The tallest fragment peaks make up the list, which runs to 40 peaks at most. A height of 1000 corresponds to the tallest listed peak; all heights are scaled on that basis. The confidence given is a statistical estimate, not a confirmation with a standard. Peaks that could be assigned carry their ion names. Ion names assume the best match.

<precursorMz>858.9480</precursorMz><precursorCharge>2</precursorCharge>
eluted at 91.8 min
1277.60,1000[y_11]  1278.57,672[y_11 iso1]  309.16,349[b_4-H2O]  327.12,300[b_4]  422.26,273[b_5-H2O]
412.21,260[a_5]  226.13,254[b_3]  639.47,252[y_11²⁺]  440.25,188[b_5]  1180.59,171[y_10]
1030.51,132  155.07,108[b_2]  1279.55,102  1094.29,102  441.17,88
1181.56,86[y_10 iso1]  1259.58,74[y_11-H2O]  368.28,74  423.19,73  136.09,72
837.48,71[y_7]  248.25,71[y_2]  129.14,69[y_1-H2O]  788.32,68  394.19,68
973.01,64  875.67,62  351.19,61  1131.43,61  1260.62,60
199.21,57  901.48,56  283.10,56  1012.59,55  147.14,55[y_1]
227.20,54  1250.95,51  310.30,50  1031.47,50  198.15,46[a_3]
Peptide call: PGATLPPMDFSILETK (prob. 0.99)
Calculated mass: 1715.8804 Da
Explained intensity: 74%
Backbone bonds with an ion: 8 of 15
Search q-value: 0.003
Protein: Pyruvate carboxylase (LOC108715122, A0A1L8GCZ4)
Location: 978-993
Observed mass: 1715.881 Da
Order taken from the database: P1-G2, P7-D9, F10-E14

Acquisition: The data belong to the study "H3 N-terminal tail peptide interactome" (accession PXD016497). The sample was obtained from Xenopus laevis. Recorded for this sample: material: egg extract; extract: biotinylated H3.3 N-terminal tail peptide pull-down, streptavidin beads. Protease: trypsin. Fragment spectra were generated by HCD and measured on Orbitrap Fusion. Fragment m/z values are accurate only to about 0.5.